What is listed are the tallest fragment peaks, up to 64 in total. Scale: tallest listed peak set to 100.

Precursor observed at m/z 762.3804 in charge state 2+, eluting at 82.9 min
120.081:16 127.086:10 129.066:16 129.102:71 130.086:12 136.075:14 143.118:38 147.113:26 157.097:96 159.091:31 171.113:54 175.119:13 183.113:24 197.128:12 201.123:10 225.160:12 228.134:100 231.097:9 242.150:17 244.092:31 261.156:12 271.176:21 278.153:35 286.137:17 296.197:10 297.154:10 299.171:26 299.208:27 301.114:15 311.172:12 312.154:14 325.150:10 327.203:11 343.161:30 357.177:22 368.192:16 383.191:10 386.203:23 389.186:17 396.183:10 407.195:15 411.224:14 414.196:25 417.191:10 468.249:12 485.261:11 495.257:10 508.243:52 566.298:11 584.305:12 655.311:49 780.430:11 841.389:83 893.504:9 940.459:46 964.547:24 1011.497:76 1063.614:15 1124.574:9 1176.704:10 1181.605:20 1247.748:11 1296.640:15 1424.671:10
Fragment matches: 147.113 y(1) +K; 278.153 y(2) +M; 407.195 y(3) +E; 508.243 y(4) +T; 655.311 y(5) +F; 841.389 y(6) +W; 940.459 y(7) +V; 1011.497 y(8) +A; 1124.574 y(9) +L; 1181.605 y(10) +G; 1296.640 y(11) +D; 157.097 b(2) +VG; 228.134 b(3) +A; 343.161 b(4) +D; 584.305 b(7) +GLA; 130.086 y(1)-NH3; 389.186 y(3)-H2O; 325.150 b(4)-H2O; 495.257 b(6)-H2O; 566.298 b(7)-H2O; 129.102 a(2); 129.066 GA internal; 231.097 TE internal; 242.150 GLA internal; 244.092 GAD internal; 286.137 DGL internal; 301.114 GADG internal; 357.177 ADGL internal; 120.081 Imm-F; 159.091 Imm-W
What it could be:
- VGADGLAVWFTEMK [0.99]
Intensity explained: 64%
Cleavages seen: 12 of 13
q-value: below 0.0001
Source protein: L-type lectin-like domain-containing protein (DPMN_140559, A0A9D4JGT0)
Protein positions: 96-109
Organism: Dreissena polymorpha
Measured neutral mass: 1522.746 Da
Order taken from the database: V1-G2
Probable co-eluting peptide: VAGVAGGLVDAEALVALKDYLNK (3+, m/z 762.76): 171.113 b(2); 261.156 y(2); 327.203 b(4); 893.504 y(7); 964.547 y(8); 1063.614 y(9); 1176.704 y(10)

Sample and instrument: Sample origin: Dreissena polymorpha. For digestion, trypsin was used. The experiment used Q Exactive as its mass spectrometer.